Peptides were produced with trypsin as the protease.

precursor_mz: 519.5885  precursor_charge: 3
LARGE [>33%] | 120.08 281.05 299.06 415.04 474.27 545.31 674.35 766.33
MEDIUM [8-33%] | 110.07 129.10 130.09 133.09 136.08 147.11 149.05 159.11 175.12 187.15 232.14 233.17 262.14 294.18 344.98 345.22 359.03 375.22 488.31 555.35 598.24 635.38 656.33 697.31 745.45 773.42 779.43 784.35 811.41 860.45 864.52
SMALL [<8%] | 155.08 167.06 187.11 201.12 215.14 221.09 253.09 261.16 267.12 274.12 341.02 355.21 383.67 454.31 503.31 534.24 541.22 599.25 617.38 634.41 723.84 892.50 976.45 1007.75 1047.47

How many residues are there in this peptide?
A total of 15 residues.

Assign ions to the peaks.
110.07 [H immonium] | 155.08 [b2-CH4SO] | 175.12 [y1] | 232.14 [y2] | 345.22 [y3] | 383.67 [b8-H2O^2+] | 474.27 [y4] | 534.24 [b6-CH4SO] | 541.22 [b5] | 545.31 [y5] | 598.24 [b6] | 656.33 [y6-H2O] | 674.35 [y6] | 697.31 [b7] | 766.33 [b8-H2O] | 773.42 [y7] | 860.45 [y8]

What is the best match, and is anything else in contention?
M(ox)AHNAGVSVEAELGR
Estimated confidence: 0.99

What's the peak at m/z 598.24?
What appears at m/z 598.24 is b6, namely the first 6 residues (MAHNAG), charge 1+.

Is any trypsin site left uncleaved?
None.